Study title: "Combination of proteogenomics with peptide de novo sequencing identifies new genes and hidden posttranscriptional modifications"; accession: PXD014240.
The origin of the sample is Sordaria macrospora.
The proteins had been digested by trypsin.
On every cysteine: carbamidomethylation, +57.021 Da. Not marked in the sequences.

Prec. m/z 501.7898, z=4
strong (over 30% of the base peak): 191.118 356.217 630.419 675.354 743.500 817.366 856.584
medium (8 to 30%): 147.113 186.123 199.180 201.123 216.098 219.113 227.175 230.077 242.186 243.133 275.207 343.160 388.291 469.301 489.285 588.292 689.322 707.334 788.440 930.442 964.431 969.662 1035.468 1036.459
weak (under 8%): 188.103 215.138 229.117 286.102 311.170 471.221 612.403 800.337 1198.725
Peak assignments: 147.113 (y_1) | 186.123 (GK internal) | 191.118 (a_2) | 199.180 (II-CO internal) | 201.123 (DI-CO internal) | 215.138 (LE-CO internal) | 219.113 (b_2) | 227.175 (II internal) | 229.117 (DI internal) | 230.077 (ND internal) | 242.186 (LK internal) | 243.133 (LE internal) | 275.207 (y_2) | 343.160 (NDI internal) | 356.217 (ILE internal) | 388.291 (y_3) | 469.301 (IILE internal) | 612.403 (y_5-H2O) | 630.419 (y_5) | 689.322 (b_7-H2O) | 707.334 (b_7) | 743.500 (y_6) | 856.584 (y_7) | 969.662 (y_8) | 1035.468 (b_10)
Candidates, best first:
1) AFGKDTSVNDIILEILKK: 0.99
Formula: C91H154N22O28 | Calculated mass: 2003.1303 Da | Backbone bonds with an ion: 9 of 17 | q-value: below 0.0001 | Taxon: Sordaria macrospora | Stretches of unproven order: A1-F2, G3-S7, V8-D10, E14-I15